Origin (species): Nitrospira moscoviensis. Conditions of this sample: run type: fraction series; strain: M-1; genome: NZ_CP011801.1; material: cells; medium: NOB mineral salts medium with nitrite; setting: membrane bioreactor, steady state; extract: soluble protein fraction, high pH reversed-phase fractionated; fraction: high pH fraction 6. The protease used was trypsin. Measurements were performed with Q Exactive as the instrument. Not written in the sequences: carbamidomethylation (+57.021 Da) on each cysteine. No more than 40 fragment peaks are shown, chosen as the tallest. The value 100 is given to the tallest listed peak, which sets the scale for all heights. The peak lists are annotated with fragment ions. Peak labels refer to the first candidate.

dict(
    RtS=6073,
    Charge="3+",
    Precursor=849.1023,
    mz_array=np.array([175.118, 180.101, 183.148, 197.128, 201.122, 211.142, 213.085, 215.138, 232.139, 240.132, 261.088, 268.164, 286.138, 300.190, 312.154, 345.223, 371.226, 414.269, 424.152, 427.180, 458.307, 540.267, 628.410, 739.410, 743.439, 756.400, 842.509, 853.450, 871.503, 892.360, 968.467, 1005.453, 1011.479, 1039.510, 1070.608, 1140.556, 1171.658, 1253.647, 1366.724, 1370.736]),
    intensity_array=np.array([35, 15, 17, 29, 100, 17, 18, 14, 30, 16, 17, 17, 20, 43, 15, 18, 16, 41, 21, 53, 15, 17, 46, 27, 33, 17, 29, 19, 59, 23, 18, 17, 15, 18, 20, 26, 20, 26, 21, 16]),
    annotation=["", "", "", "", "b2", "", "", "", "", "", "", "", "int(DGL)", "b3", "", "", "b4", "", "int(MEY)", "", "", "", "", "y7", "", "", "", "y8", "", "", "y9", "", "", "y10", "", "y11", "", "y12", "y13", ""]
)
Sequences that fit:
1) SIVAMEYVDGLLLTADNPSASLHK picked at isotope +1, uncertain
2) LM[Oxidation]EGASGTEIVAAQTDLVDGLIIGR, outside chance